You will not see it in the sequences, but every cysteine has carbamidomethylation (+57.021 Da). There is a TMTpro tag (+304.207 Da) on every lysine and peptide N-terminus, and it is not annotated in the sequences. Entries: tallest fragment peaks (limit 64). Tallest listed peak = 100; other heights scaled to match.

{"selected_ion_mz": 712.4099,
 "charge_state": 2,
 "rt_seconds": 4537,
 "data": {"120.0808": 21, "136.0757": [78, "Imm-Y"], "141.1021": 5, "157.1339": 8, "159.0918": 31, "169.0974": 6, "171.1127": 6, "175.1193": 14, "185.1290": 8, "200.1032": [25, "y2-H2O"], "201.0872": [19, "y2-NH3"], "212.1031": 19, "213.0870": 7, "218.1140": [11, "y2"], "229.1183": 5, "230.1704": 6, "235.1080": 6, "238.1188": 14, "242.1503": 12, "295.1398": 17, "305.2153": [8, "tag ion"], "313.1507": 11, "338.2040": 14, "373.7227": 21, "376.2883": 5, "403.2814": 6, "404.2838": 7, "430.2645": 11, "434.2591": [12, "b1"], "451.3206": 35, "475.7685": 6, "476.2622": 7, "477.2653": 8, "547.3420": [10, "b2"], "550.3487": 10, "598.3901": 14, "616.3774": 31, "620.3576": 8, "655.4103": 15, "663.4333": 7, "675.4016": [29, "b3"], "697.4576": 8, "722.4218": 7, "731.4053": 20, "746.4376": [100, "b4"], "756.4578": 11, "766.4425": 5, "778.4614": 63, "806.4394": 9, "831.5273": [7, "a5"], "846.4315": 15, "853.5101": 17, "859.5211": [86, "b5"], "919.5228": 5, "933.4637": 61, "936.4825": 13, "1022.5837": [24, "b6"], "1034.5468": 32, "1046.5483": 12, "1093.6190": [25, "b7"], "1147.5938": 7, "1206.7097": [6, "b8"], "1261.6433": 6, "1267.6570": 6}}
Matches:
- ELQALYALQA	secure
Modified residues: only the fixed ones
Explained intensity: 39%
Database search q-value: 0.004

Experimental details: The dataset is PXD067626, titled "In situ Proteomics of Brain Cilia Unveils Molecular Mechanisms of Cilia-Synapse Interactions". Taxon: Mus musculus. Experimental condition: extract: streptavidin-enriched biotinylated proteins; fraction: fraction 6. Proteolysis was carried out with trypsin. Fragmentation | HCD.